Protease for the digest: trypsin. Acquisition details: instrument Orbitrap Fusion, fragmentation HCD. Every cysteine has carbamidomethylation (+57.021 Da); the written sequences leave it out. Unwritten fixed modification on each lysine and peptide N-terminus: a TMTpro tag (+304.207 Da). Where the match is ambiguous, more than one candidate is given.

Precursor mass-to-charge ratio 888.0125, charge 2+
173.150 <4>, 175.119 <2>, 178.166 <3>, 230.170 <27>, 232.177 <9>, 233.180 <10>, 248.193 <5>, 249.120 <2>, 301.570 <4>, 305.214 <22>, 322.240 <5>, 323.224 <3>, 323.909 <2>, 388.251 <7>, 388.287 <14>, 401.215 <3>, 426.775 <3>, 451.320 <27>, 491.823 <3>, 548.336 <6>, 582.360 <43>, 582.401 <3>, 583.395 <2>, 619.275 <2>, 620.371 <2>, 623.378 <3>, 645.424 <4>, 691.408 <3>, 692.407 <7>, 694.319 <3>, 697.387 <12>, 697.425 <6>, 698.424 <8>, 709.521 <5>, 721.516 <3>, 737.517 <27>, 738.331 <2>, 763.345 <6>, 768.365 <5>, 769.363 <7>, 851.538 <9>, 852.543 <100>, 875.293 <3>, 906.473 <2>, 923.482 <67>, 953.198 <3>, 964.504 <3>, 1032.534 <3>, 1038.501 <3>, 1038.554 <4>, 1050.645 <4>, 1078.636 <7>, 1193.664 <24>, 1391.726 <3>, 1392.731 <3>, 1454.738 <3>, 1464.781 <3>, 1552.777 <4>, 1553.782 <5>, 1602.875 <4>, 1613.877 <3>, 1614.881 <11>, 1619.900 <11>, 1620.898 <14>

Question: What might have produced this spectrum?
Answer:
  KDPEDMK (confidence 90%)

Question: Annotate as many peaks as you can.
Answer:
- 305.21: intact tag
- 451.32: y1
- 582.36: y2
- 697.39: y3
- 709.52: a1
- 737.52: b1
- 852.54: b2
- 923.48: y5
- 1038.50: y6
- 1050.65: a4
- 1078.64: b4
- 1193.66: b5

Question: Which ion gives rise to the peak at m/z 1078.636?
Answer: At m/z 1078.636 the ion is b4, which denotes the first 4 residues (KDPE), charge 1+.

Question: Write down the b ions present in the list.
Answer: b1, b2, b4 and b5.

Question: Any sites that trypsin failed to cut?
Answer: The missed-cleavage count is 1, with no cut after K1.